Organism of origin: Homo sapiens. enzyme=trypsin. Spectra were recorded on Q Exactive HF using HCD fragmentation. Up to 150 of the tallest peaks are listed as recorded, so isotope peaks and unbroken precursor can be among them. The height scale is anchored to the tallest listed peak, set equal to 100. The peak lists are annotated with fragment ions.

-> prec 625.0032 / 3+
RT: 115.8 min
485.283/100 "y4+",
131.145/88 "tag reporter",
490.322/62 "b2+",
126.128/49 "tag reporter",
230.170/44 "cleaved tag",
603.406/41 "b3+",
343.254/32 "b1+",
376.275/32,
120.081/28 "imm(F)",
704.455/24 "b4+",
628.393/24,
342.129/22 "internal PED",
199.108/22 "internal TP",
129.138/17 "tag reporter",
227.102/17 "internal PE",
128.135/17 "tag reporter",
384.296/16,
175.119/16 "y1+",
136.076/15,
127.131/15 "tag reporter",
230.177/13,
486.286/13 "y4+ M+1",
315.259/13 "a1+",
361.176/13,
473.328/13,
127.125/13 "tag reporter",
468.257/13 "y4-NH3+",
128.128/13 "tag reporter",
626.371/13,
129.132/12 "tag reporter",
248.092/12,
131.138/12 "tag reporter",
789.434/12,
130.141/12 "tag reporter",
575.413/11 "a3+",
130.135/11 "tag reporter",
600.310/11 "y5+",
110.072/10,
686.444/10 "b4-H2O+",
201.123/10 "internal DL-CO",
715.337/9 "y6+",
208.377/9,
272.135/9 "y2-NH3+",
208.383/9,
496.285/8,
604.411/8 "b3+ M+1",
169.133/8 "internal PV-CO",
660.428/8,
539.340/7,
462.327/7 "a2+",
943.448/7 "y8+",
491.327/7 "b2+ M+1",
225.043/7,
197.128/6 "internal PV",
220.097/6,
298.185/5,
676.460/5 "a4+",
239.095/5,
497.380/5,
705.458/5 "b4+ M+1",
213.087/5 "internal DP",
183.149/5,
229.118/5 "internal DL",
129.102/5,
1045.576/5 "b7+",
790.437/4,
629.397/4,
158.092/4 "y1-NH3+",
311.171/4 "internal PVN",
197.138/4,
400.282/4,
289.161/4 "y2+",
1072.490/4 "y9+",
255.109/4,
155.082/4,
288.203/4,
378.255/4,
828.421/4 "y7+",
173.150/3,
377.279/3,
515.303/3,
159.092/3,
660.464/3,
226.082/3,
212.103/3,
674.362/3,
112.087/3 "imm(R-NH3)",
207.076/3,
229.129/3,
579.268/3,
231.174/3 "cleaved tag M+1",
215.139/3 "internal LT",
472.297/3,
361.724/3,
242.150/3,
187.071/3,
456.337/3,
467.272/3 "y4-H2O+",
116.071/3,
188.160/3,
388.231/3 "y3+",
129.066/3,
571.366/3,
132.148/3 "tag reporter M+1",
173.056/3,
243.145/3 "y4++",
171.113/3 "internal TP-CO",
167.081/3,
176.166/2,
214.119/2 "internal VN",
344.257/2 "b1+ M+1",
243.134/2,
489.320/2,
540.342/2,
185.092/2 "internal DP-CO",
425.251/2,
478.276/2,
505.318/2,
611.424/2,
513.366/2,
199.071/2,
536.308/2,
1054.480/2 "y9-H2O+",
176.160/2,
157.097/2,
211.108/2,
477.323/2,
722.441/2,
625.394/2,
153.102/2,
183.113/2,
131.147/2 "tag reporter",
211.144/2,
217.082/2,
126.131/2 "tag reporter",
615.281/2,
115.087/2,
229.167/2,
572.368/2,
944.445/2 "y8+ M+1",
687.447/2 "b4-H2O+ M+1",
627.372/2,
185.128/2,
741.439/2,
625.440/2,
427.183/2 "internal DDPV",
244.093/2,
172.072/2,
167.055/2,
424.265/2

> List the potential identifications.
(tmt)-LFLTPEDLDDPVNR
How sure: 99%